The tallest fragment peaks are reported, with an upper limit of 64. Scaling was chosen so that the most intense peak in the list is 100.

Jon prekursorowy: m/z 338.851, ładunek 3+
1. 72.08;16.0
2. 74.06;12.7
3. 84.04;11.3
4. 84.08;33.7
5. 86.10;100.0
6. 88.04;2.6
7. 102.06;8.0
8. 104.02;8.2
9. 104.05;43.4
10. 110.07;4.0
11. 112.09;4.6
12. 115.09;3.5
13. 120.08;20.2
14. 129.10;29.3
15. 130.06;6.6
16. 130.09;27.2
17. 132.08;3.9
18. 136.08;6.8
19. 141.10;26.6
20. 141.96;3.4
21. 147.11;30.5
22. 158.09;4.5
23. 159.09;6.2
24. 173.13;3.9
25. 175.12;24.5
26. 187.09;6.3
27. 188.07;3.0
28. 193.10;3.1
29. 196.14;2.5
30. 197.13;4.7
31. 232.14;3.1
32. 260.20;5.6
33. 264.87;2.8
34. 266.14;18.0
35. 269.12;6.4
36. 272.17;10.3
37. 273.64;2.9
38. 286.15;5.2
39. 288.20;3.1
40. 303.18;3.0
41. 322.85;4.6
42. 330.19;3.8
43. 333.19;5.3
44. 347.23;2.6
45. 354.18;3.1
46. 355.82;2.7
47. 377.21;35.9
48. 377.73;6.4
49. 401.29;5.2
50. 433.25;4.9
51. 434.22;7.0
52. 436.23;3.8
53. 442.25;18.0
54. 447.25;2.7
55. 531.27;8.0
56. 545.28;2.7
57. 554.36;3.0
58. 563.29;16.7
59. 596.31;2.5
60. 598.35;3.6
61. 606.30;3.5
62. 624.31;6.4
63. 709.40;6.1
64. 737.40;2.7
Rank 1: MERPGPSLK (0.99)
Modified residues: none; Molecular formula: C43H75N13O13S; Precursor neutral mass: 1013.531 Da; Order taken from the database: P4-P6
Annotated peaks: y(1) (147.11); y(1)++ (74.06); y(2) (260.20); y(3) (347.23); y(6) (598.35); y(7)++ (377.73); y(8)++ (442.25); y(1)-H2O (129.10); y(1)-NH3 (130.09); y(8)-H2O++ (433.25); immonium E-H2O (84.04); immonium K-NH3 (84.08); immonium L/I (86.10); immonium E (102.06); immonium M (104.05); immonium R-NH3 (112.09)

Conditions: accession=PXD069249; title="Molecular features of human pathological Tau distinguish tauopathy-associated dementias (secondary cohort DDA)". Biological source: Homo sapiens. Experimental condition: material: brain tissue, Brodmann area 39; extract: sarkosyl-insoluble fraction; clinical group: progressive supranuclear palsy. Proteolysis was carried out with trypsin. Data were collected with HCD fragmentation on Q Exactive HF.